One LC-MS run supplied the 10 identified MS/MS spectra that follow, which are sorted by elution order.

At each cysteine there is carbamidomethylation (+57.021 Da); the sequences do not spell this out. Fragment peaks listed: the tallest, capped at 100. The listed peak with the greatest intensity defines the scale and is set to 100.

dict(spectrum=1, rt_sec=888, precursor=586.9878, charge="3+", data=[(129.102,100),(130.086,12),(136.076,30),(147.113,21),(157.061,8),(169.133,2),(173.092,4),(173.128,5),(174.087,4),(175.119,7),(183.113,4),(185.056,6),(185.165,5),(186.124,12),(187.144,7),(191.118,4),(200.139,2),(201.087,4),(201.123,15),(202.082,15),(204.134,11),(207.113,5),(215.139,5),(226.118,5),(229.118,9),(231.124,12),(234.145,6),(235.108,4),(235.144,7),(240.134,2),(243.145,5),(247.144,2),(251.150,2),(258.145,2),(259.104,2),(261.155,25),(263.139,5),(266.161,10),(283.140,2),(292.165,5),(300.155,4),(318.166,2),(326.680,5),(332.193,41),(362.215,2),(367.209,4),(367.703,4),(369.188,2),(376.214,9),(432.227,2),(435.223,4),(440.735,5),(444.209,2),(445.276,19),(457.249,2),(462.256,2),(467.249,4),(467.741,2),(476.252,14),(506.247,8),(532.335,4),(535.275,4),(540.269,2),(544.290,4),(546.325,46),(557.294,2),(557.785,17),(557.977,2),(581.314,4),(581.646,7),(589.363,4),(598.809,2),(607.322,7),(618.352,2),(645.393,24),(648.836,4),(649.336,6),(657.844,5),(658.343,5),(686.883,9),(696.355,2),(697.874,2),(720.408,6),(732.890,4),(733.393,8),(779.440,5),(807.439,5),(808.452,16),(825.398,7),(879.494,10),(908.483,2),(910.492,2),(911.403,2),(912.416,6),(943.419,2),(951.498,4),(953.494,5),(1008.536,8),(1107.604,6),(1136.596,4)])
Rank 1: SNGKHKVEAYVTIAGGK
Probability correct: 99%
Theoretical neutral mass: 1757.9424 Da | Mass error: -0.5 ppm | Intensity explained: 81% | Source protein: Ribosome-associated inhibitor A (raiA, B6EGD2) | Protein's organism: Aliivibrio salmonicida | Stretches of unproven order: none
Interpreted peaks: y1-H2O 129.102 | y1-NH3 130.086 | Imm-Y 136.076 | y1 147.113 | int(EA-CO) 173.092 | int(VT-CO) 173.128 | a2 174.087 | int(VT-H2O) 183.113 | b2-NH3 185.056 | y2-H2O 186.124 | int(TI-CO) 187.144 | int(EA) 201.087 | int(VT) 201.123 | b2 202.082 | y2 204.134 | int(AY-CO) 207.113 | int(TI) 215.139 | int(VE) 229.118 | int(AY) 235.108 | int(YV-CO) 235.144 | y3-H2O 243.145 | b3 259.104 | y3 261.155 | int(YV) 263.139 | int(KH) 266.161 | int(VEA) 300.155 | b6-NH3++ 318.166 | b6++ 326.680 | y4 332.193 | b7-H2O++ 367.209 | b7-NH3++ 367.703 | b4-H2O 369.188 | b7++ 376.214 | b8-NH3++ 432.227 | int(AYVT) 435.223 | b8++ 440.735 | y5 445.276 | b9-H2O++ 467.249 | b9-NH3++ 467.741 | b9++ 476.252 | b5-H2O 506.247 | y6 546.325 | b10++ 557.785 | y16+++ 557.977 | p-NH3+++ 581.314 | p-NH3+++ isotope 581.646 | b11-NH3++ 598.809 | b11++ 607.322 | y12++ 618.352 | y7 645.393 | b12-H2O++ 648.836 | b12-NH3++ 649.336 | b12++ 657.844 | b12++ isotope 658.343 | y13++ 686.883 | y15++ 779.440 | y8 808.452 | y9 879.494 | b9 951.498 | y10 1008.536 | y11 1107.604

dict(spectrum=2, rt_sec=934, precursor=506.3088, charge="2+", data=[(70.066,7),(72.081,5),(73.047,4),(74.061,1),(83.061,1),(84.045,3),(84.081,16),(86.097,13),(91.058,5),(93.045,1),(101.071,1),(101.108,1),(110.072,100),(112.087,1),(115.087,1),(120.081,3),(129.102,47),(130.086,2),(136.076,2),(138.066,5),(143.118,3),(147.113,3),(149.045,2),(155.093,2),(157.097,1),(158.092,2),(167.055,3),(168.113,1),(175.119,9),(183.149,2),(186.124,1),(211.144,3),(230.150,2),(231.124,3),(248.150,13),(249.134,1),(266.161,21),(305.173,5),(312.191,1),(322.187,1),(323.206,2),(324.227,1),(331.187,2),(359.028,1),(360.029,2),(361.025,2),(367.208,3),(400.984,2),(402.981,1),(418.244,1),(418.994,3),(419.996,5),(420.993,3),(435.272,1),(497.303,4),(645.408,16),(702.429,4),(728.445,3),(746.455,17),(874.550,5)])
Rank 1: HKTPIIFR
Probability correct: 99%
Theoretical neutral mass: 1010.6025 Da | Mass error: +0.5 ppm | Intensity explained: 67% | Source protein: Isoleucine--tRNA ligase (ileS, B6EMY6) | Protein's organism: Aliivibrio salmonicida | Stretches of unproven order: P4-I5
Interpreted peaks: Imm-P 70.066 | Imm-T 74.061 | Imm-K-NH3 84.081 | Imm-L/I 86.097 | Imm-K 101.108 | Imm-H 110.072 | Imm-R-NH3 112.087 | Imm-F 120.081 | y1-NH3 158.092 | y1 175.119 | int(PI-CO) 183.149 | int(PI) 211.144 | int(KT) 230.150 | b2-H2O 248.150 | b2-NH3 249.134 | b2 266.161 | int(TPI) 312.191 | y2 322.187 | y5++ 323.206 | int(PII) 324.227 | b3 367.208 | y3-NH3 418.244 | y3 435.272 | p-H2O++ 497.303 | y5 645.408 | y6-H2O 728.445 | y6 746.455 | y7 874.550

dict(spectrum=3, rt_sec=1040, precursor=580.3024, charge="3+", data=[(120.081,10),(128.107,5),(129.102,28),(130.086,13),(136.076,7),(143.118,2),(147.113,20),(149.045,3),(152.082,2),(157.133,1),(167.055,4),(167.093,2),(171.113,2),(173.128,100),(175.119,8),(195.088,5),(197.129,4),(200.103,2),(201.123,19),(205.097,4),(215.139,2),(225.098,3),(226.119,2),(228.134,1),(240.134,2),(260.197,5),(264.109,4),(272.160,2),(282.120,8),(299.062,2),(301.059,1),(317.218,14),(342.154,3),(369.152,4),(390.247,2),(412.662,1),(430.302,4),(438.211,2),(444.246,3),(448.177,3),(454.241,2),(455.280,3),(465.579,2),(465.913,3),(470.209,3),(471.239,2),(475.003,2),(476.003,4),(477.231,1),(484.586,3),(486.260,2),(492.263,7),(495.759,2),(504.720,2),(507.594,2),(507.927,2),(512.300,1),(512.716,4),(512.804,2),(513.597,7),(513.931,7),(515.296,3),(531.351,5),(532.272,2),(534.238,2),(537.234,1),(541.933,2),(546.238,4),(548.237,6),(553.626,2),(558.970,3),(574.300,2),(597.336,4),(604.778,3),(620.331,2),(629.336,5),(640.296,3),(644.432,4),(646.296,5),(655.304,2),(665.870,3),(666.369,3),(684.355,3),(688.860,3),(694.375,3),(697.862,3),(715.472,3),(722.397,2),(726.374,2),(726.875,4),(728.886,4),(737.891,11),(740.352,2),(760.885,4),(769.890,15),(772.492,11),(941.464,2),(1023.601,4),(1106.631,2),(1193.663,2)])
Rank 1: SISGHSM[Oxidation]GGHGAITIGLK
Probability correct: 99%
Theoretical neutral mass: 1737.8832 Da | Mass error: +1.2 ppm | Intensity explained: 74% | Source protein: S-formylglutathione hydrolase (yeiG, B6EH03) | Protein's organism: Aliivibrio salmonicida | Stretches of unproven order: S1-I2, S6-M7
Interpreted peaks: y1-H2O 129.102 | y1-NH3 130.086 | int(IG-CO) 143.118 | y1 147.113 | int(GH-CO) 167.093 | int(IG) 171.113 | a2 173.128 | int(GH) 195.088 | int(IT-H2O) 197.129 | b2 201.123 | int(IT) 215.139 | int(HS) 225.098 | y2 260.197 | int(SGH-H2O) 264.109 | int(TIG) 272.160 | int(SGH) 282.120 | y3 317.218 | int(SGHS) 369.152 | y4 430.302 | y9++ 455.280 | y15+++ 484.586 | y11++ 512.300 | b11++ 512.716 | y16+++ 513.597 | y16+++ isotope 513.931 | y5 531.351 | b12++ 548.237 | p-CH4SO+++ 558.970 | p-H2O+++ 574.300 | y13-CH4SO++ 597.336 | b13++ 604.778 | y13-H2O++ 620.331 | y13++ 629.336 | y6 644.432 | b14-H2O++ 646.296 | b14++ 655.304 | y14-CH4SO++ 665.870 | y14-CH4SO++ isotope 666.369 | y14-H2O++ 688.860 | y15-CH4SO++ 694.375 | y14++ 697.862 | y7 715.472 | y15++ 726.374 | y15++ isotope 726.875 | y16-CH4SO++ 737.891 | b16++ 740.352 | y16-H2O++ 760.885 | y16++ 769.890 | y8 772.492 | y11 1023.601 | y12-CH4SO 1106.631 | y13-CH4SO 1193.663

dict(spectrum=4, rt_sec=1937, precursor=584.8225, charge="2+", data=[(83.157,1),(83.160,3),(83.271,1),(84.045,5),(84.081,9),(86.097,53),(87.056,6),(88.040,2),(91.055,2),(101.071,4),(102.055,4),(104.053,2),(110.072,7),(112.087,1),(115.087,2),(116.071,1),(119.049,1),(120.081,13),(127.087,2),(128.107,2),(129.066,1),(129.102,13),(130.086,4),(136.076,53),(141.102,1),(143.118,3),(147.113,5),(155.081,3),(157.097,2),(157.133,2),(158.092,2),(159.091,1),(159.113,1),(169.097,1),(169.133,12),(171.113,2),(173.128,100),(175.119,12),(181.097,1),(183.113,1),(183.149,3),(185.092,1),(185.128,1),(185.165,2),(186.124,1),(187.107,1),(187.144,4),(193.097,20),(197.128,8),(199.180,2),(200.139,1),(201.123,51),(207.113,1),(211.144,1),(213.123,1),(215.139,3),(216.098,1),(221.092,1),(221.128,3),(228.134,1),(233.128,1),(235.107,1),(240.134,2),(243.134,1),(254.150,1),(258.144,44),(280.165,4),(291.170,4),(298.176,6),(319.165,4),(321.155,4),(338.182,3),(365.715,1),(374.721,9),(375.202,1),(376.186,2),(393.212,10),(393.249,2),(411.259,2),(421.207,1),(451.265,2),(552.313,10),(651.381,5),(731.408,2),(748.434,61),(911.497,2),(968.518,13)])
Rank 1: SLGYPVTIYR
Probability correct: 99%
Theoretical neutral mass: 1167.6288 Da | Mass error: +1.4 ppm | Intensity explained: 78% | Source protein: anthranilate synthase (trpG, B6EJA6) | Protein's organism: Aliivibrio salmonicida | Stretches of unproven order: S1-L2
Interpreted peaks: Imm-L/I 86.097 | Imm-R-NH3 112.087 | Imm-Y 136.076 | int(LG-CO) 143.118 | y1-NH3 158.092 | int(PV-CO) 169.133 | int(LG) 171.113 | a2 173.128 | y1 175.119 | b2-H2O 183.113 | int(TI-CO) 187.144 | int(GY-CO) 193.097 | int(PV) 197.128 | b2 201.123 | int(TI) 215.139 | int(GY) 221.092 | b3-H2O 240.134 | b3 258.144 | int(PVT-H2O) 280.165 | int(PVT) 298.176 | y2-NH3 321.155 | y2 338.182 | y6-H2O++ 365.715 | y6++ 374.721 | a4 393.212 | int(PVTI) 411.259 | b4 421.207 | y3 451.265 | y4 552.313 | y5 651.381 | y6-NH3 731.408 | y6 748.434 | y7 911.497 | y8 968.518

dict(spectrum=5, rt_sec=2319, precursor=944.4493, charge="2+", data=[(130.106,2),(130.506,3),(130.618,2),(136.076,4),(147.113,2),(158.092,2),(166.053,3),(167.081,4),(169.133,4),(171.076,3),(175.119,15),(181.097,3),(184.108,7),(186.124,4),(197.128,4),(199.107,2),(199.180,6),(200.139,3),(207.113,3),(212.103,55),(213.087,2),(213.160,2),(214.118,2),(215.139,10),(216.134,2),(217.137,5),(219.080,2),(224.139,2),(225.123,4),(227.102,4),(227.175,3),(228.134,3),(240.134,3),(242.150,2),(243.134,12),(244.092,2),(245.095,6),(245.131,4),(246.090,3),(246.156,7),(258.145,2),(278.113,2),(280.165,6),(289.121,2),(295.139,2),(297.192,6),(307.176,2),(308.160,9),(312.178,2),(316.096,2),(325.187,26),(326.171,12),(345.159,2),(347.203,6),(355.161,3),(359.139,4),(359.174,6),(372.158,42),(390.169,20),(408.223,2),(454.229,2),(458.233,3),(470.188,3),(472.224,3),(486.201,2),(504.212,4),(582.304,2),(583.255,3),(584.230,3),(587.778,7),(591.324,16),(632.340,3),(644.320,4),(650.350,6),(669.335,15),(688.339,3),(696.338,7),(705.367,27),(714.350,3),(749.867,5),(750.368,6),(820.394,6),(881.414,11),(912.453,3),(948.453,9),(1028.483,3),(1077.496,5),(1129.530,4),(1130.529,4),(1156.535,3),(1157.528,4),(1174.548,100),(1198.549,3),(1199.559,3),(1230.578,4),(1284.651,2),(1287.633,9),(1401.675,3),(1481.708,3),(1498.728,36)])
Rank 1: ELM[Oxidation]PNLPEQDNPFTAR
Probability correct: 99%
Theoretical neutral mass: 1886.8833 Da | Mass error: +0.4 ppm | Intensity explained: 75% | Source protein: Z-ring associated protein G (VSAL_I2666, B6ELY7) | Protein's organism: Aliivibrio salmonicida | Stretches of unproven order: E1-L2, P12-F13
Interpreted peaks: y1-NH3 158.092 | y1 175.119 | int(PN-CO) 184.108 | int(PE-CO) 199.107 | int(NL-CO) 200.139 | int(PN) 212.103 | a2 215.139 | b2-H2O 225.123 | int(PE) 227.102 | int(NL) 228.134 | b2 243.134 | int(QD) 244.092 | int(M[Oxidation]P) 245.095 | int(PF) 245.131 | y2 246.156 | int(PNL) 325.187 | b3-CH4SO 326.171 | y3 347.203 | int(PEQ) 355.161 | int(M[Oxidation]PN) 359.139 | int(NPF) 359.174 | b3-H2O 372.158 | b3 390.169 | int(NLPE) 454.229 | int(PEQD) 470.188 | int(LM[Oxidation]PN) 472.224 | b5-H2O 583.255 | int(PEQDN) 584.230 | y10++ 587.778 | y5 591.324 | y11++ 644.320 | b6-CH4SO 650.350 | y6-NH3 688.339 | b6-H2O 696.338 | y6 705.367 | b6 714.350 | y13++ 749.867 | y13++ isotope 750.368 | y7 820.394 | p-CH4SO++ 912.453 | y8 948.453 | y9 1077.496 | y10-H2O 1156.535 | y10-NH3 1157.528 | y10 1174.548 | y11 1287.633 | y12 1401.675 | y13-NH3 1481.708 | y13 1498.728

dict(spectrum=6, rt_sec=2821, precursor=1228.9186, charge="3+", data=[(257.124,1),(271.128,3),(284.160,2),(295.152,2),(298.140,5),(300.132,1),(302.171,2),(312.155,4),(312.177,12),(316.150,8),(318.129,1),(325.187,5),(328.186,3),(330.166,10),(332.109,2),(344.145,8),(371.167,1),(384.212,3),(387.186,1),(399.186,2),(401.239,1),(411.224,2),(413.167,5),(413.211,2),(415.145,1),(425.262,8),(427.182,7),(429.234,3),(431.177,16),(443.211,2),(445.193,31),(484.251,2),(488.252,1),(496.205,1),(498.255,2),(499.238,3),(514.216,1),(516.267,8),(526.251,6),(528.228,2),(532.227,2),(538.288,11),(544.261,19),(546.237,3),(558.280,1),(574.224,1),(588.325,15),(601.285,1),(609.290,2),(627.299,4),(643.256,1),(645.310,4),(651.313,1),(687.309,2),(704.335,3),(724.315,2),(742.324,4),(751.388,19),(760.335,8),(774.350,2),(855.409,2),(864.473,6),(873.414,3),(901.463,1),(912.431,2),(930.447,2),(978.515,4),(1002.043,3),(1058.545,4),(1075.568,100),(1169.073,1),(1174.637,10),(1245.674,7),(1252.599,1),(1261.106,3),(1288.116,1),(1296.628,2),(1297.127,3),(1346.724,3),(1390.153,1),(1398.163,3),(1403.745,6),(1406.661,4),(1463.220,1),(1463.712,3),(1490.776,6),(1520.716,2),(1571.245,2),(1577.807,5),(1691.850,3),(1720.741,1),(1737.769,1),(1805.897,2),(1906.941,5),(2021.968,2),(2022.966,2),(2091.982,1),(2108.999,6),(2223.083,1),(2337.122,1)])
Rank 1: TDIDVTDIGYAGQNISDTNNSSGTAVPNIYYIHR
Probability correct: 99%
Theoretical neutral mass: 3683.7340 Da | Mass error: +0.0 ppm | Intensity explained: 87% | Source protein: Outer membrane protein transport protein (VSAL_I2269, B6EJ27) | Protein's organism: Aliivibrio salmonicida | Stretches of unproven order: T1-I3, G12-I15, H33-R34
Interpreted peaks: int(AGQ) 257.124 | y2-NH3 295.152 | int(DVT-H2O) 298.140 | int(GQN) 300.132 | a3 302.171 | b3-H2O 312.155 | y2 312.177 | int(DVT) 316.150 | int(PNI) 325.187 | int(IDV) 328.186 | b3 330.166 | int(DID) 344.145 | int(AGQN) 371.167 | int(TDIG) 387.186 | int(GQNI) 413.211 | y3 425.262 | b4-H2O 427.182 | int(IDVT) 429.234 | int(DVTD) 431.177 | int(DIDV) 443.211 | b4 445.193 | int(PNIY) 488.252 | a5 516.267 | b5-H2O 526.251 | y8++ 538.288 | b5 544.261 | y4 588.325 | b6-H2O 627.299 | b6 645.310 | int(PNIYY) 651.313 | b7-H2O 742.324 | y5 751.388 | b7 760.335 | b8-H2O 855.409 | y6 864.473 | b8 873.414 | b9-H2O 912.431 | b9 930.447 | y7 978.515 | y8-NH3 1058.545 | y8 1075.568 | y9 1174.637 | y10 1245.674 | y23-NH3++ 1252.599 | y23++ 1261.106 | y24-NH3++ 1288.116 | y24++ 1296.628 | y24++ isotope 1297.127 | y11 1346.724 | y26-NH3++ 1398.163 | y12 1403.745 | y26++ 1406.661 | y27++ 1463.220 | y27++ isotope 1463.712 | y13 1490.776 | y28++ 1520.716 | y29++ 1571.245 | y14 1577.807 | y15 1691.850 | y16 1805.897 | y17 1906.941 | y18 2021.968 | y18 isotope 2022.966 | y19-NH3 2091.982 | y19 2108.999

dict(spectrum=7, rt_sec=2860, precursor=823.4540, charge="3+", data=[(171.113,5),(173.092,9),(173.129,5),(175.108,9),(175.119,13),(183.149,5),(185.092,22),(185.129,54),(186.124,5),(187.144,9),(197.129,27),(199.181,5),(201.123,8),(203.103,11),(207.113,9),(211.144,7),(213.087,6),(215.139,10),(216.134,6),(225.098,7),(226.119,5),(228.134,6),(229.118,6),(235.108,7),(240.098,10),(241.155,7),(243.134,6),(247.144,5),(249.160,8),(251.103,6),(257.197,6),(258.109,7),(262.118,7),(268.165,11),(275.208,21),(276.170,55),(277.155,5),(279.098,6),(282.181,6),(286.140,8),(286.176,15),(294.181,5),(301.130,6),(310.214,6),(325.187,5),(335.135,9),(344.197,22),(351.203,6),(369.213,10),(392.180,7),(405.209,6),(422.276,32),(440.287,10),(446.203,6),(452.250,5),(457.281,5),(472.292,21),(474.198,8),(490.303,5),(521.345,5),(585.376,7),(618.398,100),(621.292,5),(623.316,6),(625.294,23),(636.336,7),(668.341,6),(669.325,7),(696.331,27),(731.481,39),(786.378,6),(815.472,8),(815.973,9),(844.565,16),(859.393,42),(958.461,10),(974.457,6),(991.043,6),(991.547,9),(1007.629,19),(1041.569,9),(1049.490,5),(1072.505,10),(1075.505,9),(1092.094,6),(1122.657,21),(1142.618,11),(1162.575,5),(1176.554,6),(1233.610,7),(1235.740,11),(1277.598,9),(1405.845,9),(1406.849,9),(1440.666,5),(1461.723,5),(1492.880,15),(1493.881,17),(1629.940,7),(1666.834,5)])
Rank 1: LATTTSTYHSGLLDYILPVFKK
Probability correct: 99%
Theoretical neutral mass: 2467.3363 Da | Mass error: +1.6 ppm | Intensity explained: 48% | Source protein: Extracellular tungstate binding protein (tupA, B6EKR3) | Protein's organism: Aliivibrio salmonicida | Stretches of unproven order: L1-A2, S6-Y8, G11-L12
Interpreted peaks: b2 185.129 | y2-H2O 257.197 | b3-H2O 268.165 | y2 275.208 | b3 286.176 | int(LPV) 310.214 | int(PVF) 344.197 | b4-H2O 369.213 | int(LDY) 392.180 | y3 422.276 | int(LPVF) 457.281 | int(PVFK) 472.292 | y4 521.345 | y5 618.398 | y6 731.481 | y14++ 815.472 | y14++ isotope 815.973 | y7 844.565 | b9-H2O 958.461 | y17++ 991.043 | y17++ isotope 991.547 | y8 1007.629 | y18++ 1041.569 | y19++ 1092.094 | y9 1122.657 | y20++ 1142.618 | b12 1233.610 | y10 1235.740 | y12 1405.845 | y12 isotope 1406.849 | b14 1461.723 | y13 1492.880 | y13 isotope 1493.881 | y14 1629.940
Further peaks fit a co-eluting peptide: GVNGYVGIEQETFNVYAGYETR (3+), giving y1 175.119 | y3 405.209 | y5 625.294 | y6 696.331 | y7 859.393 | y9 1072.505

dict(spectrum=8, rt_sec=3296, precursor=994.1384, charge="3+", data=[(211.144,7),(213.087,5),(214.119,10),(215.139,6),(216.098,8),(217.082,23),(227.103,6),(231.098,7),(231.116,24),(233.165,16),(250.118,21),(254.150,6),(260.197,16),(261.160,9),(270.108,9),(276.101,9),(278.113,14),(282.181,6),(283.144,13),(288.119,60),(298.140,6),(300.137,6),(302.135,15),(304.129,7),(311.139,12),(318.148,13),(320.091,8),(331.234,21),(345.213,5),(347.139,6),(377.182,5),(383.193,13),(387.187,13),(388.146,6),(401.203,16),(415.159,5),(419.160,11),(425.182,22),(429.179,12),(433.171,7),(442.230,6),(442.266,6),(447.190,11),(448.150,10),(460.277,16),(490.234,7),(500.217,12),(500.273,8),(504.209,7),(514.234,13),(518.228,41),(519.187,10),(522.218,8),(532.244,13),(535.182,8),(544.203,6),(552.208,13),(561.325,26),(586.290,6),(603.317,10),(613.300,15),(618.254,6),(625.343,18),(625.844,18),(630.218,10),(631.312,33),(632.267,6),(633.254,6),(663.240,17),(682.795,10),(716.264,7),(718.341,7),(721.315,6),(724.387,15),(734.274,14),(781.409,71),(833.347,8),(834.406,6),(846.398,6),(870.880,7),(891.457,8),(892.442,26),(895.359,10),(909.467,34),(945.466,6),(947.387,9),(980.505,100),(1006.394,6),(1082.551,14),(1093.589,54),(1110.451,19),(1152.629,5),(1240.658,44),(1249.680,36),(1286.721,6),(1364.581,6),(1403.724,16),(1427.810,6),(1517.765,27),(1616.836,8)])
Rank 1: MVSEAISQGDM[Oxidation]QAVNYFIAQGYTEALK
Probability correct: 99%
Theoretical neutral mass: 2979.3994 Da | Mass error: -2.0 ppm | Intensity explained: 69% | Source protein: Protein QmcA (VSAL_II0280, B6EQQ6) | Protein's organism: Aliivibrio salmonicida | Stretches of unproven order: M1-V2, G9-A13, L26-K27
Interpreted peaks: int(TE-H2O) 213.087 | int(VN) 214.119 | int(SQ) 216.098 | int(SE) 217.082 | int(TE) 231.098 | b2 231.116 | int(FI-CO) 233.165 | int(NY-CO) 250.118 | y2 260.197 | int(FI) 261.160 | int(SEA-H2O) 270.108 | int(M[Oxidation]Q) 276.101 | int(NY) 278.113 | int(YF-CO) 283.144 | int(SEA) 288.119 | b3-H2O 300.137 | int(TEA) 302.135 | int(YF) 311.139 | b3 318.148 | int(GDM[Oxidation]) 320.091 | y3 331.234 | int(M[Oxidation]QA) 347.139 | int(VNY) 377.182 | int(VSEA) 387.187 | int(SQGD) 388.146 | int(SEAI) 401.203 | int(NYF) 425.182 | b4-H2O 429.179 | y4-H2O 442.266 | b4 447.190 | int(QGDM[Oxidation]) 448.150 | y4 460.277 | a5 490.234 | b5-H2O 500.217 | b5 518.228 | y5 561.325 | a6 603.317 | b6-H2O 613.300 | b6 631.312 | b7 718.341 | y6 724.387 | y7 781.409 | b8 846.398 | y8-H2O 891.457 | y8-NH3 892.442 | y8 909.467 | y9 980.505 | y10 1093.589 | y11 1240.658 | b13 1364.581 | y12 1403.724 | y13 1517.765 | y14 1616.836

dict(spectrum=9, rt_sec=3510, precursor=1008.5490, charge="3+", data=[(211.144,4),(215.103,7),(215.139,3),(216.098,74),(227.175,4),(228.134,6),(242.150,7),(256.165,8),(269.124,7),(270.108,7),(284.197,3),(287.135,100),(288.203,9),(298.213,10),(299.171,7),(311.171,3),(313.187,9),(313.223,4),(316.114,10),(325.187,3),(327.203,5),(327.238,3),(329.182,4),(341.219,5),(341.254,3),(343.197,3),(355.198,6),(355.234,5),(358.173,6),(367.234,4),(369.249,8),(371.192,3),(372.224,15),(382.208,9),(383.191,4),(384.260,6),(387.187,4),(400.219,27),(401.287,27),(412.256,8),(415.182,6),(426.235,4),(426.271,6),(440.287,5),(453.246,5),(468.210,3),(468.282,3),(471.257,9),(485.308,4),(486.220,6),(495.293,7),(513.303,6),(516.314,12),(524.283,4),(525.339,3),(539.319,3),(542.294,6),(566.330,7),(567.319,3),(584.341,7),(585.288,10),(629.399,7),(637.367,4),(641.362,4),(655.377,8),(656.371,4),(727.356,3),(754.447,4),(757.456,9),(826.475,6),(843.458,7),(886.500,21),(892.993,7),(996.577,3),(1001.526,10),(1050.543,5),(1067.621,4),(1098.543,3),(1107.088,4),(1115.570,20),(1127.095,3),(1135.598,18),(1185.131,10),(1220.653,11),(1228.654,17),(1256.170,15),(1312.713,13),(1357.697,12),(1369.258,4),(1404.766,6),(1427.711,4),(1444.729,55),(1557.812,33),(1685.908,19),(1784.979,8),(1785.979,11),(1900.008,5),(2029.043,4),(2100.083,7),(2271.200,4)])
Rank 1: SQAILAAVGIAEDVKISELNDEQIDILR
Probability correct: 99%
Theoretical neutral mass: 3022.6186 Da | Mass error: +2.2 ppm | Intensity explained: 85% | Source protein: Small ribosomal subunit protein uS13 (rpsM, B6EPU6) | Protein's organism: Aliivibrio salmonicida | Stretches of unproven order: S1-Q2, L27-R28
Interpreted peaks: int(DV) 215.103 | b2 216.098 | int(IL) 227.175 | int(LN) 228.134 | int(QI) 242.150 | int(LAA) 256.165 | b3-H2O 269.124 | b3-NH3 270.108 | b3 287.135 | y2 288.203 | int(AIL) 298.213 | int(AAVG) 299.171 | int(QAI) 313.187 | int(AED) 316.114 | int(AVGI) 341.219 | int(VKI) 341.254 | int(DVK) 343.197 | int(LAAV) 355.234 | int(AILA) 369.249 | int(EQI) 371.192 | a4 372.224 | b4-H2O 382.208 | b4-NH3 383.191 | y3-NH3 384.260 | b4 400.219 | y3 401.287 | int(AEDV) 415.182 | int(QAIL) 426.271 | a5 485.308 | int(DEQI) 486.220 | b5-H2O 495.293 | b5 513.303 | y4 516.314 | b6-H2O 566.330 | b6-NH3 567.319 | b6 584.341 | y5 629.399 | b7-H2O 637.367 | b7 655.377 | b8 754.447 | y6 757.456 | y14++ 843.458 | y7 886.500 | y15++ 892.993 | y8 1001.526 | y18++ 1050.543 | y9-NH3 1098.543 | y19++ 1107.088 | y9 1115.570 | y20-NH3++ 1127.095 | y20++ 1135.598 | y21++ 1185.131 | y22++ 1220.653 | y10 1228.654 | y23++ 1256.170 | y24++ 1312.713 | y11 1357.697 | y25++ 1369.258 | y26++ 1404.766 | y12-NH3 1427.711 | y12 1444.729 | y13 1557.812 | y14 1685.908 | y15 1784.979 | y15 isotope 1785.979 | y16 1900.008 | y17 2029.043 | y18 2100.083

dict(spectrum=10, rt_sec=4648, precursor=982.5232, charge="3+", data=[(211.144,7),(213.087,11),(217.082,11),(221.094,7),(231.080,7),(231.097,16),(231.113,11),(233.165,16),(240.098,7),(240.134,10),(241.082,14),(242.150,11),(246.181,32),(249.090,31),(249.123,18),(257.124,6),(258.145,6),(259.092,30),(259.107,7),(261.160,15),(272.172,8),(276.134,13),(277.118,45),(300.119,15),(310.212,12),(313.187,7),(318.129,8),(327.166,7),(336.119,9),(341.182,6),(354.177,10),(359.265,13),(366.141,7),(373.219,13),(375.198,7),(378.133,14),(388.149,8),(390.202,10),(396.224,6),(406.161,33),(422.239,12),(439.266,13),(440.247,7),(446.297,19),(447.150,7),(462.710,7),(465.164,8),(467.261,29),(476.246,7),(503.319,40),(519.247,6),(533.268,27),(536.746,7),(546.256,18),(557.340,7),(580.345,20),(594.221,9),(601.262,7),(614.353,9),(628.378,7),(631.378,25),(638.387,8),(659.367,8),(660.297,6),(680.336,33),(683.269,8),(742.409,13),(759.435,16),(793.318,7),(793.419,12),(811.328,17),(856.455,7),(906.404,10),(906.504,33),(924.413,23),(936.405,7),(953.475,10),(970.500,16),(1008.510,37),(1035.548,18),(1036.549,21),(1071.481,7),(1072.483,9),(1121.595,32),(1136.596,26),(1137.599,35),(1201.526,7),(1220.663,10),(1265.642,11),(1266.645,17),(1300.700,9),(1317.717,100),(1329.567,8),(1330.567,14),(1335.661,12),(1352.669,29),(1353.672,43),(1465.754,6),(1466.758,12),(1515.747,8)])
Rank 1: AGGPALLFENPIGYDIPVLTNLFGTAER
Probability correct: 99%
Theoretical neutral mass: 2944.5335 Da | Mass error: +4.9 ppm | Intensity explained: 31% | Source protein: 3-octaprenyl-4-hydroxybenzoate carboxy-lyase (ubiD, B6EPA8) | Protein's organism: Aliivibrio salmonicida | Stretches of unproven order: A1-A5, F8-E9, P11-D15, T20-N21, A26-R28
Interpreted peaks: int(IPV) 310.212 | int(GYD) 336.119 | b5 354.177 | y3 375.198 | int(LFE) 390.202 | a6 439.266 | b6 467.261 | y4 476.246 | y5 533.268 | int(PIGYD) 546.256 | b7 580.345 | int(PVLTNL) 638.387 | y12++ 659.367 | y6 680.336 | y7 793.419 | b9 856.455 | b10-NH3 953.475 | b10 970.500 | y9 1008.510 | y19-H2O++ 1036.549 | y10 1121.595 | y11 1220.663 | y12-NH3 1300.700 | y12 1317.717 | b15 1515.747
Further peaks fit a co-eluting peptide: M[Oxidation]TESFAQLFEEFLSETEFQQGSIVK (3+), giving y2 246.181 | b2 249.090 | y3 359.265 | b3 378.133 | y4 446.297 | b4 465.164 | y5 503.319 | y6 631.378 | b6 683.269 | y7 759.435 | b7 811.328 | y8 906.504 | b8 924.413 | y9 1035.548 | b9 1071.481 | y10 1136.596 | y11 1265.642 | b11 1329.567 | y12 1352.669 | y13 1465.754

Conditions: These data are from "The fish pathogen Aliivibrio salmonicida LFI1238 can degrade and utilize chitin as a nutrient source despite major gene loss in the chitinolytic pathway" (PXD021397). The biological source of the sample is Aliivibrio salmonicida LFI1238. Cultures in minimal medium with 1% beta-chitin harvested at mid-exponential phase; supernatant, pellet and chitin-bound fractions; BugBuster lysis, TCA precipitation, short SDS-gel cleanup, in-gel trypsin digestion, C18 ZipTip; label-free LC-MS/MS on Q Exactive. The sample: strain: LFI1238; medium: minimal medium with 1% beta-chitin as sole carbon source; time: mid-exponential phase. Digested with trypsin. These are HCD spectra acquired on Q Exactive.